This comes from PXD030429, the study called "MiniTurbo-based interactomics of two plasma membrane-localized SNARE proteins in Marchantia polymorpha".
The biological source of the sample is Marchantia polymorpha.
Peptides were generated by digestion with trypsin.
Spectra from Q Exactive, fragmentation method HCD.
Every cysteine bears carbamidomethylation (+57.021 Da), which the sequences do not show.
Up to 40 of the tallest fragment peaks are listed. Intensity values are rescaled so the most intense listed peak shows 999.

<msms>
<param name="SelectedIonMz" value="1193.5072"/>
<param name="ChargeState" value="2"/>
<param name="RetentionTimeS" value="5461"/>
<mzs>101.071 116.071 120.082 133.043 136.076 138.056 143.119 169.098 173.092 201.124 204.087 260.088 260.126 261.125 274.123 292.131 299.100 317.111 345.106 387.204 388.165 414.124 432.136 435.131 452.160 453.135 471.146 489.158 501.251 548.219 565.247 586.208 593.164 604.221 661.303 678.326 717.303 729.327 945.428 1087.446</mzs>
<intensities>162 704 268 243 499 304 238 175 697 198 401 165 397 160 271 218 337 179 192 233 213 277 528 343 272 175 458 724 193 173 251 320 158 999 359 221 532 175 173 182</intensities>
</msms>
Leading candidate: QYCLIECSDICNLIGDGDSGP
Chance of being right: 90%
PTMs: only the fixed ones
Calculated mass: 2384.9923 Da
Precursor error: +3.2 ppm
Explained intensity: 63%
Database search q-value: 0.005
Measured neutral mass: 2385.000 Da
Fragment assignments:
116.071 → y1 +P
173.092 → y2 +G
260.126 → y3 +S
604.221 → y7
717.303 → y8 +I
292.131 → b2 +QY
452.160 → b3 +C
565.247 → b4 +L
678.326 → b5 +I
586.208 → y7-H2O
1087.446 → y11-NH3
274.123 → b2-H2O
435.131 → b3-NH3
548.219 → b4-NH3
661.303 → b5-NH3
101.071 → a1
260.088 → int GDS
317.111 → int GDSG
345.106 → int GDGD
387.204 → int CLI
388.165 → int ICN
501.251 → int ICNL
133.043 → immonium C(cam)
136.076 → immonium Y